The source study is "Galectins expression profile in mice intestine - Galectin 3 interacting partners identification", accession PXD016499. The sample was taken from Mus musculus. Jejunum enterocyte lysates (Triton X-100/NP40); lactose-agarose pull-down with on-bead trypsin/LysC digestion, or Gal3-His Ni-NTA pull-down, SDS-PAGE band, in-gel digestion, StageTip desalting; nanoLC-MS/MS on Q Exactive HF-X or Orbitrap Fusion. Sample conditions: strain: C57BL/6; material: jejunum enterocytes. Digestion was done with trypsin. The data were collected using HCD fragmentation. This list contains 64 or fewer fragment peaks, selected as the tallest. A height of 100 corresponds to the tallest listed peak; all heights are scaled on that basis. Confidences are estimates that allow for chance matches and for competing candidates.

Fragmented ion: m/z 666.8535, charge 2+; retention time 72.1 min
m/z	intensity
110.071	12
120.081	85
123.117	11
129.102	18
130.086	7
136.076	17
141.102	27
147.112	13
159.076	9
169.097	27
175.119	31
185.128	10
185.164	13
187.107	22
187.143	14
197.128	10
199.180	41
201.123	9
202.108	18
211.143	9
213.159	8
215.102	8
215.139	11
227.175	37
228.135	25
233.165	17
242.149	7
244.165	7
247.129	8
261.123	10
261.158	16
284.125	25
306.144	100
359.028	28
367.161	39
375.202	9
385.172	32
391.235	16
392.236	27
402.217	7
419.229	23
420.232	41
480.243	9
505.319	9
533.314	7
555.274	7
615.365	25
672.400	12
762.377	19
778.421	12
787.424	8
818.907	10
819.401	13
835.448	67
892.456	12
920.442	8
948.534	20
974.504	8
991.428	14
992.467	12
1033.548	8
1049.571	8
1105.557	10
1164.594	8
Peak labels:
175.119,y1+ +R
615.365,y5+
778.421,y6+ +Y
835.448,y7+ +G
948.534,y8+ +I
1049.571,y9+ +T
1164.594,y10+ +D
169.097,b2+ +[+26.0157]-AA
284.125,b3+ +D
385.172,b4+ +T
555.274,b6+ +IG
402.217,y3-NH3+
367.161,b4-H2O+
480.243,b5-H2O+
141.102,a2+
136.076,Y immonium
Ranking: {"[+26.0157]-AADTIGYPVMIR": 0.85}
Modifications: an acetaldehyde adduct on the N-terminus; Precursor mass error: +1.3 ppm; Intensity explained: 30%; Bonds covered: 7 of 11; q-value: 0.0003; Organism: Mus musculus; Neutral mass: 1331.692 Da; Residues whose order the peaks leave open: A1-A2, P8-I11